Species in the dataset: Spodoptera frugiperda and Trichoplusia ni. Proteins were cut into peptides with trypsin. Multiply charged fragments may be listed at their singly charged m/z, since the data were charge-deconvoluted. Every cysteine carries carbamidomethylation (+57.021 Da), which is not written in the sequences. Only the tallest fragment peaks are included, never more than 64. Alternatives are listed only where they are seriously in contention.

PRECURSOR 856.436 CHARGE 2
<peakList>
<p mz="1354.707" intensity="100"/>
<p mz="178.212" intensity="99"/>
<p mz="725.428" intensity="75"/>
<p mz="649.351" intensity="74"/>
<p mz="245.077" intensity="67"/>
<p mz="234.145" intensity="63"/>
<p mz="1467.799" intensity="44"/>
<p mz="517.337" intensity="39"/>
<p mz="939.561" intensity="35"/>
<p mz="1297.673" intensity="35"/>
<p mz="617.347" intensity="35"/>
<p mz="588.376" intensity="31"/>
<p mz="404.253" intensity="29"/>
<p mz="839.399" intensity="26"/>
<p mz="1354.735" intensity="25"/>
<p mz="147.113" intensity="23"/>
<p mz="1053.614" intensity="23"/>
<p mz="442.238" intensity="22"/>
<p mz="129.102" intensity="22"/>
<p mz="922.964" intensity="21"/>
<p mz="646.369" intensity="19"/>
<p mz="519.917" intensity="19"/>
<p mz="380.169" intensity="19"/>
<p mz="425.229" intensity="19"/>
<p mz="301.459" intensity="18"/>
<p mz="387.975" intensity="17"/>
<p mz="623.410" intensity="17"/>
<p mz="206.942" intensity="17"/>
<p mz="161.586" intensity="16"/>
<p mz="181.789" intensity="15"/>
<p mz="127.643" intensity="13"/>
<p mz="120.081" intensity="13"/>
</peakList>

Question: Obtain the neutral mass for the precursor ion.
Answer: 1710.857 Da, calculated as (m/z − 1.00728) × 2.

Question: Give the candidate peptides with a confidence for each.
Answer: EDIGPM[+15.9949]NTLHALGLSK
Certainty: 99%

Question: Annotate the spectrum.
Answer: 129.102 = y1-18; 147.113 = y1; 234.145 = y2; 245.077 = b2; 404.253 = y4; 517.337 = y5; 588.376 = y6; 649.351 = y12^2+; 725.428 = y7; 939.561 = y9; 1053.614 = y10; 1297.673 = y12; 1354.707 = y13; 1467.799 = y14

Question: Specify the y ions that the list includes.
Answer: y1, y2, y4, y5, y6, y7, y9, y10, y12, y13 and y14.

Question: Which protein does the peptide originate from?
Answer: UDP-glucose:glycoprotein glucosyltransferase (LOC118262403, A0A9R0CUB4, Spodoptera frugiperda), residues 421 to 436; the same sequence is also encoded elsewhere (other genes: 1).

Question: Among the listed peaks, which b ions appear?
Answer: b2.

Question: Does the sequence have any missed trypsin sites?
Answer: No missed cleavages.